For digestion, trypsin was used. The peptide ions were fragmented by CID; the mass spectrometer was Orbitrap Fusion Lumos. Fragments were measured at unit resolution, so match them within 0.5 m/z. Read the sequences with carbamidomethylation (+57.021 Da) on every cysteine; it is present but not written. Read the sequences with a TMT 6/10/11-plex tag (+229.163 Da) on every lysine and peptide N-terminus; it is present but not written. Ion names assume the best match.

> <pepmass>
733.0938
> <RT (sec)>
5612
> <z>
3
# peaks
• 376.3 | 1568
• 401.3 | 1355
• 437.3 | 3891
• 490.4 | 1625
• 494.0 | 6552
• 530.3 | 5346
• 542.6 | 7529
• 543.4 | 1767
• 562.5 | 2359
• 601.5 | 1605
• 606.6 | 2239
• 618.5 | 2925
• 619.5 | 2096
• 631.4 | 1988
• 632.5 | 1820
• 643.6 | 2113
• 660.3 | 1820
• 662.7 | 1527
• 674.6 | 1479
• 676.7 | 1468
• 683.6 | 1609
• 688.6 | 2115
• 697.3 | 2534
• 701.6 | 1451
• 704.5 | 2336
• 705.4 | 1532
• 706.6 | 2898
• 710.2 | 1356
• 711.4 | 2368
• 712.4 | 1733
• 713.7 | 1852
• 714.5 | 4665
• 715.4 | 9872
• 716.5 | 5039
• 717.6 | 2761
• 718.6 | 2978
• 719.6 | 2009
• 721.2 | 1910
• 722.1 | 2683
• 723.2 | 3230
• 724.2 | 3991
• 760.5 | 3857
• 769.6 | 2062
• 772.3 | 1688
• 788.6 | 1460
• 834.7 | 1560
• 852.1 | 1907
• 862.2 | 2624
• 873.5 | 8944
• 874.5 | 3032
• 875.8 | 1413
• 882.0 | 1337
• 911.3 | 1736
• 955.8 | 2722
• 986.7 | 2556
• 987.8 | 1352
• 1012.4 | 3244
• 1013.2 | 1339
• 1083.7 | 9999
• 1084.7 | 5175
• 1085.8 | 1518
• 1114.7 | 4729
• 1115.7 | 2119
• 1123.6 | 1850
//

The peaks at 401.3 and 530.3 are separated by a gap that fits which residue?
The interval measures 129.0 and matches glutamate (E), residue mass 129.0.

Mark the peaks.
y3 401.3 | y4 530.3 | y5 643.6 | y8 986.7 | y9 1083.7 | y9^2 542.6 | b5 631.4 | b6 760.5 | b9 1114.7 | b12^2 713.7 | b14^2 834.7 | b16^2 955.8 | b17^2 1012.4 | y7^2 or b7^2 437.3 | y8^2 or b8^2 494.0 | y10^2 or b10^2 606.6 | b7 or y7 873.5 | y8 iso1 987.8 | y9 iso1 1084.7 | b9 iso1 1115.7

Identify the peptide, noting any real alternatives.
VSASGEILQPLTELEIIR
Posterior probability: 99%
Lower-ranked matches: -

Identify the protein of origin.
5-oxoprolinase (ATP-hydrolyzing) (Synpcc7942_2390, Q31KJ9), residues 148 to 165 (not unique: other genes encoding it, 1).

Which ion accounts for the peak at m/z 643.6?
Assignment for m/z 643.6: y5, i.e. the last 5 residues (LEIIR), charge 1+.

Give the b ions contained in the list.
b5, b6, b9, b12, b14, b16 and b17.

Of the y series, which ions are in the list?
y3, y4, y5, y8 and y9.